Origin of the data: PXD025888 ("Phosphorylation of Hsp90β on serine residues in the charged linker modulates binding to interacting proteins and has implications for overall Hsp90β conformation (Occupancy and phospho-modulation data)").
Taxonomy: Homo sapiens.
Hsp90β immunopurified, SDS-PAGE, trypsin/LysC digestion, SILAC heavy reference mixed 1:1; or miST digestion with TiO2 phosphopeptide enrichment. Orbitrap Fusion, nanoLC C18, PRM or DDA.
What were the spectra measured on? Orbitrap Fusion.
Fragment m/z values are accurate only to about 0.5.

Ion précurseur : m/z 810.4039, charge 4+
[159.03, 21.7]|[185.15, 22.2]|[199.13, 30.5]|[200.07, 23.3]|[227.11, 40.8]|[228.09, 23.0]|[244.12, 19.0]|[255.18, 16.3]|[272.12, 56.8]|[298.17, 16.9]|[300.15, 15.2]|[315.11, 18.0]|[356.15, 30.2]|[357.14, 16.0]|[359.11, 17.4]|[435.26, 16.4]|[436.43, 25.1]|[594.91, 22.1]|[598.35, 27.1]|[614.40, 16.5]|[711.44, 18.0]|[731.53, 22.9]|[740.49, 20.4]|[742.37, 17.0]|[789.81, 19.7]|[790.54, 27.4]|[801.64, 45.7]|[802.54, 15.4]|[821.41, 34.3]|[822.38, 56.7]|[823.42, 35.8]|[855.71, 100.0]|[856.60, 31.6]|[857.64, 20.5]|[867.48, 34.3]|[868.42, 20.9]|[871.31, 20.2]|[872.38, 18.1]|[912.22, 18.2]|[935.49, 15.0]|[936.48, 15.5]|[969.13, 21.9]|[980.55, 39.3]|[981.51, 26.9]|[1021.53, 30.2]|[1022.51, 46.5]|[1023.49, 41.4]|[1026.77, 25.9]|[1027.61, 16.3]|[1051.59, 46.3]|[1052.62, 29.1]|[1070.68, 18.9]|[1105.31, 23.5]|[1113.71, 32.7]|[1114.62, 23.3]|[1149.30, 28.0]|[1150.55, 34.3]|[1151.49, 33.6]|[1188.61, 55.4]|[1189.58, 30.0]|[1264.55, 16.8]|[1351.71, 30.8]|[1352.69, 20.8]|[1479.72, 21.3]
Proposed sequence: WINEAQEAASSDNIMVQYHALGVLYHLR[Label:13C(6)15N(4)], 0.99
PTMs: a heavy SILAC label on R28
Elemental formula: C138[13C]6H218N36[15N]4O43S
Calculated mass: 3237.5905 Da
Intensity explained: 53%
Bonds covered: 21 of 27
Protein: Coatomer subunit gamma-2 (COPG2, Q9UBF2)
Species: Homo sapiens
Residues whose order the peaks leave open: W1-I2, N3-A5, M15-V16, G22-V23
Fragment matches:
| m/z | ion |
|---|---|
| 185.15 | y1 |
| 298.17 | y2 |
| 435.26 | y3 |
| 598.35 | y4 |
| 711.44 | y5 |
| 356.15 | y5²⁺ |
| 867.48 | y7 |
| 980.55 | y8 |
| 1051.59 | y9 |
| 1188.61 | y10 |
| 594.91 | y10²⁺ |
| 1351.71 | y11 |
| 1479.72 | y12 |
| 740.49 | y12²⁺ |
| 855.71 | y14²⁺ |
| 912.22 | y15²⁺ |
| 969.13 | y16²⁺ |
| 1026.77 | y17²⁺ |
| 1113.71 | y19²⁺ |
| 1149.30 | y20²⁺ |
| 300.15 | b2 |
| 614.40 | b5 |
| 742.37 | b6 |
| 871.31 | b7 |
| 1264.55 | b23²⁺ |
| 935.49 | b17-H2O²⁺ |
| 272.12 | a2 |
| 159.03 | W immonium |
| 868.42 | y7 iso1 |
| 981.51 | y8 iso1 |
| 1052.62 | y9 iso1 |
| 1189.58 | y10 iso1 |
| 1352.69 | y11 iso1 |